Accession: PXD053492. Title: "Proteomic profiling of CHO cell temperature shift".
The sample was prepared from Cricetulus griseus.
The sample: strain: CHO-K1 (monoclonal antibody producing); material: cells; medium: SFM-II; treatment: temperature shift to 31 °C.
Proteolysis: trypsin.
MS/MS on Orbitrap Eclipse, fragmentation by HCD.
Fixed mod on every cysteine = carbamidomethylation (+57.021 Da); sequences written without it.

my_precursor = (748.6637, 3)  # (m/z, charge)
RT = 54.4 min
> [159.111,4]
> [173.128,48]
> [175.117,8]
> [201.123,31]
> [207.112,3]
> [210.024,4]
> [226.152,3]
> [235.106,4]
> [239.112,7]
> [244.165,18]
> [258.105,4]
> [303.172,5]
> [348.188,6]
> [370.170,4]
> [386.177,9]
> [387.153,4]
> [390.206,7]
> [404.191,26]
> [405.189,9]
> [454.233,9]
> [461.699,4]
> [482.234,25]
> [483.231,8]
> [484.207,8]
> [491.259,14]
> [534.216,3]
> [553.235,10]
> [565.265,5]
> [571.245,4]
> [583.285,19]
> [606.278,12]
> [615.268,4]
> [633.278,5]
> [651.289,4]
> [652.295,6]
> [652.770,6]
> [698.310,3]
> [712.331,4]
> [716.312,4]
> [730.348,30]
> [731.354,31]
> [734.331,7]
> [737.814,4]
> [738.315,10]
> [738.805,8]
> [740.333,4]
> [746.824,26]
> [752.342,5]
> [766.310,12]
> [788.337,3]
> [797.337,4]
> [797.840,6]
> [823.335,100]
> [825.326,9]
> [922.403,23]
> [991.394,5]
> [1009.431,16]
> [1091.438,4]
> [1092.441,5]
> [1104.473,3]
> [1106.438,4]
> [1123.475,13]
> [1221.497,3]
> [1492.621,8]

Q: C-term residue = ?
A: R = arginine.

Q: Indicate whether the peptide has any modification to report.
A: No reportable modification.

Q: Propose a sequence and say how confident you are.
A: TVFSSETPSGQNSVGCDTSQR
Probability correct: 0.99

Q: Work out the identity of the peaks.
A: 175.117 [y1], 303.172 [y2], 390.206 [y3], 491.259 [y4], 606.278 [y5], 766.310 [y6], 823.335 [y7], 922.403 [y8], 461.699 [y8^2+], 1009.431 [y9], 1123.475 [y10], 698.310 [y13^2+], 1492.621 [y14], 746.824 [y14^2+], 797.337 [y15^2+], 201.123 [b2], 348.188 [b3], 651.289 [b6], 752.342 [b7], 1106.438 [y10-NH3], 553.235 [y10-H2O^2+], 737.814 [y14-H2O^2+], 738.315 [y14-NH3^2+], 788.337 [y15-H2O^2+], 633.278 [b6-H2O], 734.331 [b7-H2O], 1104.473 [b11-NH3], 173.128 [a2], 207.112 [int FS-CO], 235.106 [int FS], 370.170 [int PSGQ], 571.245 [int PSGQNS], 797.840 [y15^2+ 13C]

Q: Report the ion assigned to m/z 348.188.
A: Peak m/z 348.188 -> b3: the first 3 residues (TVF), charge 1+.

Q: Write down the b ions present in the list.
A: b2, b3, b6 and b7.